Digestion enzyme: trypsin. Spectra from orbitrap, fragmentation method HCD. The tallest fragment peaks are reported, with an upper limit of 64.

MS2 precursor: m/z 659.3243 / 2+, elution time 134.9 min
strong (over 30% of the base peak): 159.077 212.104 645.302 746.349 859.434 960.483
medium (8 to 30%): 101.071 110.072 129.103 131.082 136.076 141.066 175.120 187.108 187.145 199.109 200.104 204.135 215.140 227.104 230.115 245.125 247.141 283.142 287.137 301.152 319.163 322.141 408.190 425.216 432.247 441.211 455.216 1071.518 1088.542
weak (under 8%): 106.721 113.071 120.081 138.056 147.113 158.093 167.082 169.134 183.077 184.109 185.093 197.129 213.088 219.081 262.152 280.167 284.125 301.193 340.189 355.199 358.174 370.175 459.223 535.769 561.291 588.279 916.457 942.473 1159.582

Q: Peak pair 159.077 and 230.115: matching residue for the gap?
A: The peaks are 71.038 apart, matching alanine (A) with residue mass 71.037.

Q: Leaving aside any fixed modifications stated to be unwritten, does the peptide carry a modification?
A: No reportable modification.

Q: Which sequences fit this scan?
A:
- ASAQTITGYYSR (high, 99%)

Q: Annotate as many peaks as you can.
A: 101.071 -> Q immonium, 131.082 -> a2, 136.076 -> Y immonium, 141.066 -> b2-H2O, 158.093 -> y1-NH3, 159.077 -> b2, 175.120 -> y1, 187.145 -> TI-CO internal, 197.129 -> TI-H2O internal, 200.104 -> AQ internal, 212.104 -> b3-H2O, 215.140 -> TI internal, 230.115 -> b3, 245.125 -> y2-NH3, 262.152 -> y2, 283.142 -> AQT-H2O internal, 287.137 -> SAQ internal, 301.152 -> AQT internal, 322.141 -> TGY internal, 358.174 -> b4, 408.190 -> y3-NH3, 425.216 -> y3, 441.211 -> b5-H2O, 459.223 -> b5, 535.769 -> y9-H2O++, 588.279 -> y4, 645.302 -> y5, 746.349 -> y6, 859.434 -> y7, 942.473 -> y8-H2O, 960.483 -> y8, 1071.518 -> y9-NH3, 1088.542 -> y9, 1159.582 -> y10